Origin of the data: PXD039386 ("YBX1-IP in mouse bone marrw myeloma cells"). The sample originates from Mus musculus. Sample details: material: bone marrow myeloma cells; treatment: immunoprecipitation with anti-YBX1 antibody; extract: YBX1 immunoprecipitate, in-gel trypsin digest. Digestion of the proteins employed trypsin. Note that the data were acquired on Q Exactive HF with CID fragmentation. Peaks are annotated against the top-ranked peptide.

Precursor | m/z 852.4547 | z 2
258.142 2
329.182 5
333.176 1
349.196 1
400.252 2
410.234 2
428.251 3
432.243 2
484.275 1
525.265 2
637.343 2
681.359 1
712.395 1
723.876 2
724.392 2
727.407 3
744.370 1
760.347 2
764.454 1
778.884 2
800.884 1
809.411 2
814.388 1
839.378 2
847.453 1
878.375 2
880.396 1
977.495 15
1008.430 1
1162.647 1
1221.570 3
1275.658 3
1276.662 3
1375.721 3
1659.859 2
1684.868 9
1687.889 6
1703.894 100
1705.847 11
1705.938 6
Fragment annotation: 333.176 -> y3, 432.243 -> y4, 809.411 -> y7, 977.495 -> y9, 1276.662 -> y11, 1375.721 -> y12, 723.876 -> y13^2, 258.142 -> b3, 329.182 -> b4, 428.251 -> b5, 727.407 -> b7, 410.234 -> b5-18, 525.265 -> b6-17, 400.252 -> a5, 1703.894 -> precursor
Match: TGVAVNK(cam)PAEFTVDAK (confidence 0.40)
Neutral mass: 1702.895 Da